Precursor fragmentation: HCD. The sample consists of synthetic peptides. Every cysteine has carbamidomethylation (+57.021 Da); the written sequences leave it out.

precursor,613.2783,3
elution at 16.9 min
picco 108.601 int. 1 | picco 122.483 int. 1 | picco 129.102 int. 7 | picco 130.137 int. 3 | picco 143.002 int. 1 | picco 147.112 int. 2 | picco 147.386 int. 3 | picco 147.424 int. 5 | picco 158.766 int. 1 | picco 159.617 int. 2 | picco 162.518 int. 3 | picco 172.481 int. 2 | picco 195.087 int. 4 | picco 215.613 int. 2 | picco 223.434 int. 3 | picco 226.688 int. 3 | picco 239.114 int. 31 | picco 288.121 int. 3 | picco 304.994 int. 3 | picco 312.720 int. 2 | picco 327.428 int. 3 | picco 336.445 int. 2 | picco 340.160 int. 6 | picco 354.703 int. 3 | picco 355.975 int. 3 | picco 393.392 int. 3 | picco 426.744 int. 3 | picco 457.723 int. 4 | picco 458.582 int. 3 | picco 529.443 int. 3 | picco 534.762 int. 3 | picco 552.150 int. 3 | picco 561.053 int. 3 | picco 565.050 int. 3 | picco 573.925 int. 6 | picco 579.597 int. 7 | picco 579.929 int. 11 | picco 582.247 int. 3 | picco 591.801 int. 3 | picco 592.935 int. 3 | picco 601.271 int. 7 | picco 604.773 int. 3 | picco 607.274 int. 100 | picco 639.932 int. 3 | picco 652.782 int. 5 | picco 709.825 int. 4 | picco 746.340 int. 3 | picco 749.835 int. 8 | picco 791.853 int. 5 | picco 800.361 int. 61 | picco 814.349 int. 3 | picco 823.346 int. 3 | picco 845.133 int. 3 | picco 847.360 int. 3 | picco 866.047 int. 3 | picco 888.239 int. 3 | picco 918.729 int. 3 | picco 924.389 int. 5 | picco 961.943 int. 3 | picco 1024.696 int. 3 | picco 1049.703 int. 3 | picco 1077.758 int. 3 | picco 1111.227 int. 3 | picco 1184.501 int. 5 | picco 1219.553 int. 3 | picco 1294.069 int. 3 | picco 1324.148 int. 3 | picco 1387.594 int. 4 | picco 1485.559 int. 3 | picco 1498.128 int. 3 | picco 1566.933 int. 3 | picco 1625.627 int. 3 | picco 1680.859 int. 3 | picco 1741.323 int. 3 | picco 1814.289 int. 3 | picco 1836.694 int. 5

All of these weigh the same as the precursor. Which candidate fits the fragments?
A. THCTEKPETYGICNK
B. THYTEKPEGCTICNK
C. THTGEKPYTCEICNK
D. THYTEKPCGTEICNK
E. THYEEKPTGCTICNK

C fits best.

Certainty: 0.99
Matched peaks: 147.112 [y1+] | 823.346 [y6+] | 924.389 [y7+] | 1184.501 [y9+] | 749.835 [y12++] | 800.361 [y13++] | 579.597 [y14+++] | 239.114 [b2+] | 340.160 [b3+] | 457.723 [b8++] | 652.782 [b11++] | 129.102 [y1-H2O+] | 791.853 [y13-NH3++] | 607.274 [parent-H2O+++] | 288.121 [int(TGE)] | 579.929 [y14+++ isotope]